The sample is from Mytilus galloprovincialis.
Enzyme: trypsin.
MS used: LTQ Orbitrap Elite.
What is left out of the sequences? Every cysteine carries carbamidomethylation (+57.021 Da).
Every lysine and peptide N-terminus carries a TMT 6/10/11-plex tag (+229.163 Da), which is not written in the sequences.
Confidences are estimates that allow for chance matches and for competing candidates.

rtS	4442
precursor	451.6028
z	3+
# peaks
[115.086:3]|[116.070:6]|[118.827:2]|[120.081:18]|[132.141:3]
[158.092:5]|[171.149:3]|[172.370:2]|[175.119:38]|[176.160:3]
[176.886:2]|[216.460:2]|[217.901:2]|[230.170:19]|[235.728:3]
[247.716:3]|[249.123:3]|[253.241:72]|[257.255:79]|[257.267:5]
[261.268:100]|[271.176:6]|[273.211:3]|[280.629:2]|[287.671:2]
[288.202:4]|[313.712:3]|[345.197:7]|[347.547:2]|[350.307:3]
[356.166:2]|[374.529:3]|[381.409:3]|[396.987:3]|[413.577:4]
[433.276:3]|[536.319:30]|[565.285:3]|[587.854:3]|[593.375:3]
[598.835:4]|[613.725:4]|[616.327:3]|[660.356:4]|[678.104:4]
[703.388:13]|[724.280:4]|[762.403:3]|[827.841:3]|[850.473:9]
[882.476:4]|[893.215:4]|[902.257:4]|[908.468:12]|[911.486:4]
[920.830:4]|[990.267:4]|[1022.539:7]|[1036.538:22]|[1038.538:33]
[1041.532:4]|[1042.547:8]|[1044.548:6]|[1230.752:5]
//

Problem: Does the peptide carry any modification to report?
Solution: No modification to report.

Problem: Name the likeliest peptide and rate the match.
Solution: DKDTFIR
Confidence: 0.90

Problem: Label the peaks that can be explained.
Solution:
120.081: imm F
158.092: y1-NH3
175.119: y1
230.170: tag ion
271.176: y2-NH3
288.202: y2
345.197: b1
536.319: y4

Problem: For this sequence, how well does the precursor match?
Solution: The theoretical m/z is 451.6028, which gives an error of 0.0 ppm.

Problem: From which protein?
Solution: Electron transfer flavoprotein subunit alpha (MGAL_10B018844, A0A8B6GN87), residues 142 to 148.

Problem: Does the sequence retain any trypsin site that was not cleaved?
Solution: 1, on the C-terminal side of K2.

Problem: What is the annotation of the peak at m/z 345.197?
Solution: What appears at m/z 345.197 is b1, namely the first residue (D), charge 1+.